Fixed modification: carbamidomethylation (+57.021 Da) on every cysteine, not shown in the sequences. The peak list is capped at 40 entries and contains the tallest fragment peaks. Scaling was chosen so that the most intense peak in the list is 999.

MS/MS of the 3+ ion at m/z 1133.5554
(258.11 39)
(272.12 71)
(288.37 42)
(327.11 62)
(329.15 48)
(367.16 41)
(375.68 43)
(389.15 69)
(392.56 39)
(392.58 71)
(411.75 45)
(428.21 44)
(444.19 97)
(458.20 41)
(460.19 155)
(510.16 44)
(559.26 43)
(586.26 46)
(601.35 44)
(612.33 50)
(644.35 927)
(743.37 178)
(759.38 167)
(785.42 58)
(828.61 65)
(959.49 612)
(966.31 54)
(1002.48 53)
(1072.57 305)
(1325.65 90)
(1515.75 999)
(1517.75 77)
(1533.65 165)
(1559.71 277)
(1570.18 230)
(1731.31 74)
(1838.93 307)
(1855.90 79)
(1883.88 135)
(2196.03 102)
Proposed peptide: MGAEAVLALMDADRDPNLPSCVISLDGNQAVR, probable
Monoisotopic mass: 3397.6428 Da; Mass error: +0.4 ppm
Ions assigned: int GAE 258.11, int AEA 272.12, int GAEA 329.15, b4 389.15, y8-17^2 428.21, int PSCV 444.19, int DADR 458.20, b5 460.19, b6 559.26, y6 644.35, b8 743.37, y7 759.38, y9 959.49, y10 1072.57, y14 1515.75, b15 1559.71, a18 1855.90, b18 1883.88

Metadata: Species: Schistosoma mansoni. Enzyme: trypsin.